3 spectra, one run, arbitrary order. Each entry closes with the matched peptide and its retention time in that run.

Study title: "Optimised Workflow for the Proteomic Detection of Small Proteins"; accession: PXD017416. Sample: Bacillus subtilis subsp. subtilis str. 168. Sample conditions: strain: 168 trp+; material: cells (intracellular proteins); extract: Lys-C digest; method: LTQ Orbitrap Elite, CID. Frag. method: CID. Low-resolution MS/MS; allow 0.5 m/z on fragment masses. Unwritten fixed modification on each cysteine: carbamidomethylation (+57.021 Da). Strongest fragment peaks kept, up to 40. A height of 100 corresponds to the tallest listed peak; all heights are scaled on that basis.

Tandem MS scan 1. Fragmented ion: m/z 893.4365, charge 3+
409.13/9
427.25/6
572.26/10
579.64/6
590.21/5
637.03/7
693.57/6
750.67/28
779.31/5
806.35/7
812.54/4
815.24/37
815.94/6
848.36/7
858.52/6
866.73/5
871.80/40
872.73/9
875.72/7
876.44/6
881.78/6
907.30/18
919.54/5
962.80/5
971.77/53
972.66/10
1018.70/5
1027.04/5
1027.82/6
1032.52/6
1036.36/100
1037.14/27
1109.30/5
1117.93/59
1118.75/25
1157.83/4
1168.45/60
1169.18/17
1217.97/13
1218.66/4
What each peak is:
ion	m/z
y12	1157.83
y12²⁺	579.64
y13²⁺ +D	637.03
y14²⁺ +I	693.57
y15²⁺ +N	750.67
y16²⁺ +E	815.24
y17²⁺ +I	871.80
y18²⁺ +A	907.30
y19²⁺ +E	971.77
y20²⁺ +E	1036.36
y21²⁺ +Y	1117.93
y22²⁺ +T	1168.45
y23²⁺ +V	1217.97
y20-H2O²⁺	1027.04
b4-H2O	427.25
b7-H2O	848.36
b9-H2O	1032.52
Candidate peptides: {"EDVTYEEAIENIDIGGPGMLRAASK": "99%"}
tR = 50.6 min

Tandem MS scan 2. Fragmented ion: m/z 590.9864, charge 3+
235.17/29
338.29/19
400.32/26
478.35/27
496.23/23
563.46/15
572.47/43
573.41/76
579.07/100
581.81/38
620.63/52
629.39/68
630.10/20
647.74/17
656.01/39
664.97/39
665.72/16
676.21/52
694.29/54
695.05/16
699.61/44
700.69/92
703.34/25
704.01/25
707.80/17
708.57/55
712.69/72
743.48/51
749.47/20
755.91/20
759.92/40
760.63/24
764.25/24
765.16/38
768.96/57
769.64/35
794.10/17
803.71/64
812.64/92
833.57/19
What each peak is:
ion	m/z
y2 +SE	235.17
y7	833.57
y11²⁺	629.39
y12²⁺ +A	664.97
y13²⁺ +S	708.57
y14²⁺ +L	765.16
b12²⁺	647.74
b13²⁺ +E	712.69
b14²⁺ +L	768.96
b15²⁺ +S	812.64
y14-H2O²⁺	755.91
b3-H2O	338.29
b5-H2O	496.23
b13-H2O²⁺	703.34
Candidate peptides: {"ELLSAPLDVVRTELSE": "99%"}
tR = 59.2 min

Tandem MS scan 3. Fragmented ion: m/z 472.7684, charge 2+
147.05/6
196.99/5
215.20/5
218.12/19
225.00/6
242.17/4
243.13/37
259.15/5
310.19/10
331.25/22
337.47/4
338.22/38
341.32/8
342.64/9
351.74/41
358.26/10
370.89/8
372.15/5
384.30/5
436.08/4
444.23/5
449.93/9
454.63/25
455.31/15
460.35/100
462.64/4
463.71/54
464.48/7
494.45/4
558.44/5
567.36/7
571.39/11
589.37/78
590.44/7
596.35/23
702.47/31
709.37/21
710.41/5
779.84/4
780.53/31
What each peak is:
ion	m/z
y1 +K	147.05
y2 +A	218.12
y3 +L	331.25
y4 +E	460.35
y5 +E	589.37
y6 +L	702.47
y6²⁺	351.74
b2 +EL	243.13
y5-H2O	571.39
b2-H2O	225.00
b3-H2O	338.22
b5-H2O	596.35
b6-H2O	709.37
a2	215.20
p-H2O²⁺	463.71
y5 13C	590.44
Candidate peptides: {"ELLEELAK": "99%"}
tR = 36.7 min